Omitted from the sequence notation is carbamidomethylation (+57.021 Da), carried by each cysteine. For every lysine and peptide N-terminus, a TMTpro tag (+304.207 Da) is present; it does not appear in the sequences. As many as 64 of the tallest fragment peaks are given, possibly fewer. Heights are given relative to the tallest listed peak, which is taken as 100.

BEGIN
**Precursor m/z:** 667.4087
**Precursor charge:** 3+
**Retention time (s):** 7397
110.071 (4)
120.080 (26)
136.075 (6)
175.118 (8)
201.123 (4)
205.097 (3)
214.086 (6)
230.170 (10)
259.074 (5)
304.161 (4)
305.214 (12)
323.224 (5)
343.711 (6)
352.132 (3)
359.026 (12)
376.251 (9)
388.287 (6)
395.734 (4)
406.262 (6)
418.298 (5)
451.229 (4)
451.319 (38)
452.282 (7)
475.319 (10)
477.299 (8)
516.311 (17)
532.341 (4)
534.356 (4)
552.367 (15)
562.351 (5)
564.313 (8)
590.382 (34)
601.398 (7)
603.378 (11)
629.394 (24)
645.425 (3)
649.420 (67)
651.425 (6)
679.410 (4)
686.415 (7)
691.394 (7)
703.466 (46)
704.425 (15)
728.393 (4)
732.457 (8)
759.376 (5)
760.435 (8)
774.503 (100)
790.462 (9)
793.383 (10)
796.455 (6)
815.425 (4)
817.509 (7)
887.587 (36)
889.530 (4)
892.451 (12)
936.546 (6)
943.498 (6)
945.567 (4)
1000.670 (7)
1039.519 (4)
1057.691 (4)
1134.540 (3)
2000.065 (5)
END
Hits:
#1 TALLAIIGFM(ox)PTK - almost certain, 99%
Calculated monoisotopic mass: 1999.2037 Da
Precursor mass error: +0.3 ppm
Share of listed intensity explained: 58%
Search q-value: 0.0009
Protein: Ubiquitin-conjugating enzyme E2 J1 (Ube2j1, Q9JJZ4)
Location: 110-122
Taxon: Mus musculus
Neutral mass: 1999.204 Da
Stretches of unproven order: none
Annotated peaks: 120.08 -> F immonium, 205.10 -> int(GF), 305.21 -> tag ion, 352.13 -> int(GFM(ox)), 406.26 -> b1, 451.32 -> y1, 477.30 -> b2, 534.36 -> y2-18, 552.37 -> y2, 590.38 -> b3, 649.42 -> y3, 703.47 -> b4, 732.46 -> y4-64, 774.50 -> b5, 796.46 -> y4, 887.59 -> b6, 936.55 -> y6-64, 1000.67 -> b7, 1057.69 -> b8

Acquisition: Source species: Mus musculus. Sample conditions: material: chondrocytes; extract: total protein (unenriched); fraction: 12. Digestion: trypsin. Spectra from Orbitrap Fusion Lumos.